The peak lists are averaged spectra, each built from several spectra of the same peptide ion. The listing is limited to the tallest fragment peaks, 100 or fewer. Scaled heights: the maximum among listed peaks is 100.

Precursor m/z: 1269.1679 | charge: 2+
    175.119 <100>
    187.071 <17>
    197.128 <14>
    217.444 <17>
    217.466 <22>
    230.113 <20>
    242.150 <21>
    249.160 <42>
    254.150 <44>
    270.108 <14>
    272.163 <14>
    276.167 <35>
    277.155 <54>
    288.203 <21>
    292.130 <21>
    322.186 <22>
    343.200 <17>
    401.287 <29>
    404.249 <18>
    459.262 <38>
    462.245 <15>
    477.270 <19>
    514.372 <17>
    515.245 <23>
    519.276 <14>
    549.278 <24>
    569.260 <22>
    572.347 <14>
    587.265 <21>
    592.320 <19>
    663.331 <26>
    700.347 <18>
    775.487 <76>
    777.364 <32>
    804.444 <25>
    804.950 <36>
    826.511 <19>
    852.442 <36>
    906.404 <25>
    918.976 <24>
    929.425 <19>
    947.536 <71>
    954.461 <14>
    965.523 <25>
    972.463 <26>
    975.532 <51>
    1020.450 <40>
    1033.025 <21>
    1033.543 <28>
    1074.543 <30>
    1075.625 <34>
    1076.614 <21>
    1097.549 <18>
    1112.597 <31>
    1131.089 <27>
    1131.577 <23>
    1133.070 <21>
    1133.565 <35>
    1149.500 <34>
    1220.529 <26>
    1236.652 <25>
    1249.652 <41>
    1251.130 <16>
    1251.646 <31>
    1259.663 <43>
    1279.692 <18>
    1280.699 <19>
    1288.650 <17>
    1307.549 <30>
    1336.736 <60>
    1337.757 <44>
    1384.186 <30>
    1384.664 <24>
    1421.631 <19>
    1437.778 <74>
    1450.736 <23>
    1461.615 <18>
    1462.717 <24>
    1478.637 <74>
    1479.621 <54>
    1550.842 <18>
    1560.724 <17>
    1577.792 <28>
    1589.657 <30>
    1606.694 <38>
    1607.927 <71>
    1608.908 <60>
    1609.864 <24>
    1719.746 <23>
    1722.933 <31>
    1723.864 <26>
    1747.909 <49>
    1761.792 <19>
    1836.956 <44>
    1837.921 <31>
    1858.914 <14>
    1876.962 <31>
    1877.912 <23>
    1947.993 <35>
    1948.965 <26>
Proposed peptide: YIISLAEGLDNVHFLGYLDKEK
Certainty: secure
PTMs: none | Formula: C118H181N27O35 | Matched intensity: 22% | Backbone bonds with an ion: 14 of 21 | From protein: Putative glycosyltransferase WbbK (wbbK, P37751) | Residues: 245-266 | Protein's organism: Escherichia coli
Identified fragments:
249.160 → a2
254.150 → internal SLA-H2O
272.163 → internal SLA
277.155 → b2
404.249 → y3
459.262 → b4-H2O
477.270 → b4
519.276 → y4
572.347 → b5-H2O
852.442 → y7
965.523 → y8
1074.543 → y19++
1112.597 → y9
1131.089 → y20++
1131.577 → b20++
1249.652 → y10
1577.792 → y13
1747.909 → y15
1858.914 → y16-H2O
1876.962 → y16
1947.993 → y17
1948.965 → y17 iso1

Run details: The biological material was derived from Escherichia coli. Fragmented by HCD.